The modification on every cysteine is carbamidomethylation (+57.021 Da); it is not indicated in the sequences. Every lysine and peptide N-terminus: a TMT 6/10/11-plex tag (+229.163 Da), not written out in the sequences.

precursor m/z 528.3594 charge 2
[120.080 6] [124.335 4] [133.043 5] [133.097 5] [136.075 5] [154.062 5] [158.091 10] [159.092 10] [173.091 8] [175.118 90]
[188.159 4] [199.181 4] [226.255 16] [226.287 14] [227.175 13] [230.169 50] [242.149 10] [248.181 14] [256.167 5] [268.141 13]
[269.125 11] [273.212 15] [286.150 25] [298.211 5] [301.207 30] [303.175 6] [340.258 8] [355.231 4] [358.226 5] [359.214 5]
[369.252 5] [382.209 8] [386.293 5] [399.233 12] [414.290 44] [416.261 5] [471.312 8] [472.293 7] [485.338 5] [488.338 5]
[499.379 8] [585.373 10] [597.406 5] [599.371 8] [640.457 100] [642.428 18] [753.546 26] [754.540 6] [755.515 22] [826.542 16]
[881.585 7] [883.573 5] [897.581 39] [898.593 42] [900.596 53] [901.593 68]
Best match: ALLLLQR
Match probability: 0.90
Modified residues: only the fixed ones; Error: -2.2 ppm; Explained intensity: 54%; Backbone bonds with an ion: 5 of 6; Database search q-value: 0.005; Protein: Telomere length regulation protein TEL2 homolog (TELO2, Q9Y4R8); Organism: Homo sapiens; Observed mass: 1054.704 Da
Annotated peaks: y1-NH3 (158.091), y1 (175.118), int(LL-CO) (199.181), int(LL) (227.175), intact tag (230.169), int(LQ) (242.149), a1 (273.212), y2-NH3 (286.150), b1 (301.207), y2 (303.175), int(LLL) (340.258), int(LLQ) (355.231), a2 (386.293), y3-NH3 (399.233), b2 (414.290), y3 (416.261), a3 (499.379), b4 (640.457), y5 (642.428), b5 (753.546), y6 (755.515)

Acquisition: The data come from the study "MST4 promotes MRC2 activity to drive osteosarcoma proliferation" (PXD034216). The sample was prepared from Homo sapiens. The sample: strain: SaOS-2; material: osteosarcoma cells; tmt mix: MST4 overexpression and empty vector control, three replicates each. The digestion used trypsin. Spectra were recorded on Orbitrap Fusion using HCD fragmentation.